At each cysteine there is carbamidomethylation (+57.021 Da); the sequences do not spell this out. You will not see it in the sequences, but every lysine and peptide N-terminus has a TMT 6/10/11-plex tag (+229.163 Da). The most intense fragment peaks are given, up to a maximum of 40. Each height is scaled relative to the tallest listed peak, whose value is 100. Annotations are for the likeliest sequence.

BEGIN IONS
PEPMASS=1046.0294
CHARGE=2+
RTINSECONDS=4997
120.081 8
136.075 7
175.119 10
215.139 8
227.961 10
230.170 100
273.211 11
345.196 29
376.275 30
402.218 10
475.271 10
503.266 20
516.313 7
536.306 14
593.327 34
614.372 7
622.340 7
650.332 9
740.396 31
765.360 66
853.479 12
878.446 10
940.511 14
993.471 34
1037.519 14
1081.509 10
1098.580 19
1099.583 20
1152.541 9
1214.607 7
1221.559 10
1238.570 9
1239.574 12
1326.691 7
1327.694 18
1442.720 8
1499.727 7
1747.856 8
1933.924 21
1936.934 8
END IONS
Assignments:
- y(1) +K, 376.28
- y(2) +C, 536.31
- y(3) +G, 593.33
- y(4) +F, 740.40
- y(5) +L, 853.48
- y(6) +S, 940.51
- y(8) +SA, 1098.58
- y(10) +LD, 1326.69
- b(1) +D, 345.20
- b(2) +G, 402.22
- b(3) +T, 503.27
- b(4) +F, 650.33
- b(5) +D, 765.36
- b(6) +L, 878.45
- b(7) +D, 993.47
- b(10) +SAS, 1238.57
- a(3), 475.27
- a(4), 622.34
- precursor-17(2+), 1037.52
- Imm-F, 120.08
- tag ion, 230.17
- y(8) 13C, 1099.58
- b(10) 13C, 1239.57
Shortlist:
#1 DGTFDLDSASLFGCK [secure]
Modifications: only the fixed ones
Chemical formula: C86[13C]8H145N19[15N]2O30S
Precursor error: +2.2 ppm
Matched intensity: 76%
Backbone bonds with an ion: 13 of 14
Observed mass: 2090.044 Da
Order taken from the database: S8-A9

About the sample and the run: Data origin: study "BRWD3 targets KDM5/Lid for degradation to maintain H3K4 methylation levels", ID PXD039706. This sample is of Drosophila melanogaster origin. Conditions of this sample: material: embryos; time: 18-24 h after egg laying; extract: anti-HA immunoprecipitation; mixed conditions: BRWD3-HA IP and Oregon-R control IP, 3 replicates each. Digest: trypsin. The mass spectrometer used was Orbitrap Fusion, with HCD as the fragmentation method.